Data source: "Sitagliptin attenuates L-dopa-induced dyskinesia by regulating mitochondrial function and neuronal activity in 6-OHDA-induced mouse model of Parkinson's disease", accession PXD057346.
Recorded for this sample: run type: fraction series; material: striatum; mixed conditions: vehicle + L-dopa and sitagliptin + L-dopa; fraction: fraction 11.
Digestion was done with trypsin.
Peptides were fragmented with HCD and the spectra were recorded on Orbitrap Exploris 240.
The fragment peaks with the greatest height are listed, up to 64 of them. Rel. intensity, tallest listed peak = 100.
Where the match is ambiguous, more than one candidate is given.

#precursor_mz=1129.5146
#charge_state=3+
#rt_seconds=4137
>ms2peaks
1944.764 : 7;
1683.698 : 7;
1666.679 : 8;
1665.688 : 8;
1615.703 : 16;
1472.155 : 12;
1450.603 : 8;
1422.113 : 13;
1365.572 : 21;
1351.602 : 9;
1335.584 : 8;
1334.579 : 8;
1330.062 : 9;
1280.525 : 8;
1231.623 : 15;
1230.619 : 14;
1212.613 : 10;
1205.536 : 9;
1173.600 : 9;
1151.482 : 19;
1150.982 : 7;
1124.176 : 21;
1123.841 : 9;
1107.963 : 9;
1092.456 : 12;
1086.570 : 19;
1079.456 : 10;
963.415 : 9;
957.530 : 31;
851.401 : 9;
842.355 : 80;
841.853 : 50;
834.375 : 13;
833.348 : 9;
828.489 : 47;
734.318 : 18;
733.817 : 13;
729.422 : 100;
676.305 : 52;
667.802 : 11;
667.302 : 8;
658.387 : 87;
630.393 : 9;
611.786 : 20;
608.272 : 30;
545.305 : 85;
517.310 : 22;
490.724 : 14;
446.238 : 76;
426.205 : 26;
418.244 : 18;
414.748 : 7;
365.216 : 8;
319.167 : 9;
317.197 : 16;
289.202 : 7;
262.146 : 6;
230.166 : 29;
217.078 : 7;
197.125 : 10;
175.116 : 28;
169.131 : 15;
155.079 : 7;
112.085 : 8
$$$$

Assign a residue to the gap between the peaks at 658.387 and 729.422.
Gap of 71.035 observed, consistent with residue mass 71.037 for alanine (A).

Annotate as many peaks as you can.
175.116 [y1 +R] | 262.146 [y2 +S] | 319.167 [y3 +G] | 608.272 [y6 +GTM] | 851.401 [y8 +SR] | 426.205 [y8^2] | 490.724 [y9^2 +E] | 611.786 [y11^2 +LE] | 1351.602 [y12 +E] | 676.305 [y12^2] | 733.817 [y13^2 +D] | 841.853 [y15^2 +SE] | 1150.982 [y21^2] | 317.197 [b1 +[TMT6plex]-S] | 446.238 [b2 +E] | 545.305 [b3 +V] | 658.387 [b4 +I] | 729.422 [b5 +A] | 828.489 [b6 +V] | 957.530 [b7 +E] | 1086.570 [b8 +E] | 1173.600 [b9 +S] | 1230.619 [b10 +G] | 834.375 [y8-17] | 963.415 [y9-17] | 1092.456 [y10-17] | 1205.536 [y11-17] | 1334.579 [y12-17] | 667.302 [y12-18^2] | 1665.688 [y15-17] | 833.348 [y15-17^2] | 1212.613 [b10-18] | 289.202 [a1] | 418.244 [a2] | 517.310 [a3] | 630.393 [a4] | 1123.841 [prec-17^3] | 155.079 [internal GP] | 169.131 [internal PV-28] | 197.125 [internal PV] | 217.078 [internal ES] | 112.085 [immonium R-17] | 230.166 [whole tag] | 667.802 [y12-18^2+i] | 734.318 [y13^2+i] | 842.355 [y15^2+i] | 1124.176 [prec-17^3+i] | 1151.482 [y21^2+i] | 1231.623 [b10+i] | 1335.584 [y12-17+i] | 1666.679 [y15-17+i]

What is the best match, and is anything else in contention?
1) [TMT6plex]-SEVIAVEESGPVYDSEDELEESRGTMGSR	firm, 99%